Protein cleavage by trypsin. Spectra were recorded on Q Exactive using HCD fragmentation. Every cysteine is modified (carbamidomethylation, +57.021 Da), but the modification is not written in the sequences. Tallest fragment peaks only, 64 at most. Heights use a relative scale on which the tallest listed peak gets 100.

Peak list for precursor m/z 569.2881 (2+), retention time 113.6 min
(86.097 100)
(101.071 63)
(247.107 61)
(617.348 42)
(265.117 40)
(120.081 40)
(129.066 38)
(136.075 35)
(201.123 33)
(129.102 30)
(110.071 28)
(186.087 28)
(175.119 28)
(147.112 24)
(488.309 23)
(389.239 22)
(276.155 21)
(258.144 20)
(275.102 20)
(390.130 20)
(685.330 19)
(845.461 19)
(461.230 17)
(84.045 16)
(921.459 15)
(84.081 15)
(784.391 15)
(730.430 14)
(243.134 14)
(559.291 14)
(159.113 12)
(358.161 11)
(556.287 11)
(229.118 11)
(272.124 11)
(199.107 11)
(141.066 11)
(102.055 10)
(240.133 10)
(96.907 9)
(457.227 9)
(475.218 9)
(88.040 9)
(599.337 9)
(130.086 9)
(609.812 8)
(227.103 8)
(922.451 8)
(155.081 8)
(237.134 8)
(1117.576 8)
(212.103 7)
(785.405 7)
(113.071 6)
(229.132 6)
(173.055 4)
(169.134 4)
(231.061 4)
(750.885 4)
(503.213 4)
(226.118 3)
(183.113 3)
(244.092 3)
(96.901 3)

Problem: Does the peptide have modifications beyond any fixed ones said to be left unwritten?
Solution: No.

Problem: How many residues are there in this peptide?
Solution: The peptide is 9 residues long.

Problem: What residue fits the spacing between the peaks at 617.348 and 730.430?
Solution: The gap equals 113.082 and corresponds to leucine or isoleucine (L/I), which has a residue mass of 113.084.

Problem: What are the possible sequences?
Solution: EYDIEVIEK (confidence 0.99)

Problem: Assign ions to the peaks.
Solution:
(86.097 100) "imm L/I"
(101.071 63) "?"
(247.107 61) "?"
(617.348 42) "y5"
(265.117 40) "a2"
(120.081 40) "?"
(129.066 38) "?"
(136.075 35) "imm Y"
(201.123 33) "?"
(129.102 30) "y1-H2O"
(110.071 28) "?"
(186.087 28) "?"
(175.119 28) "?"
(147.112 24) "y1"
(488.309 23) "y4"
(389.239 22) "y3"
(276.155 21) "y2"
(258.144 20) "y2-H2O"
(275.102 20) "b2-H2O"
(390.130 20) "b3-H2O"
(685.330 19) "?"
(845.461 19) "y7"
(461.230 17) "?"
(84.045 16) "imm E-H2O"
(921.459 15) "?"
(84.081 15) "imm K-NH3"
(784.391 15) "?"
(730.430 14) "y6"
(243.134 14) "?"
(559.291 14) "?"
(159.113 12) "?"
(358.161 11) "internal DIE"
(556.287 11) "?"
(229.118 11) "?"
(272.124 11) "?"
(199.107 11) "?"
(141.066 11) "?"
(102.055 10) "a1"
(240.133 10) "?"
(96.907 9) "?"
(457.227 9) "internal DIEV"
(475.218 9) "?"
(88.040 9) "imm D"
(599.337 9) "y5-H2O"
(130.086 9) "y1-NH3"
(609.812 8) "?"
(227.103 8) "?"
(922.451 8) "?"
(155.081 8) "?"
(237.134 8) "?"
(1117.576 8) "?"
(212.103 7) "?"
(785.405 7) "?"
(113.071 6) "?"
(229.132 6) "?"
(173.055 4) "?"
(169.134 4) "?"
(231.061 4) "?"
(750.885 4) "?"
(503.213 4) "b4-H2O"
(226.118 3) "?"
(183.113 3) "?"
(244.092 3) "?"
(96.901 3) "?"

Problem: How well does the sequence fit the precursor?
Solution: Theoretical m/z 569.2873; mass error +1.3 ppm.

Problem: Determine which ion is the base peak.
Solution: That's imm L/I at m/z 86.097, in other words the immonium ion of leucine or isoleucine.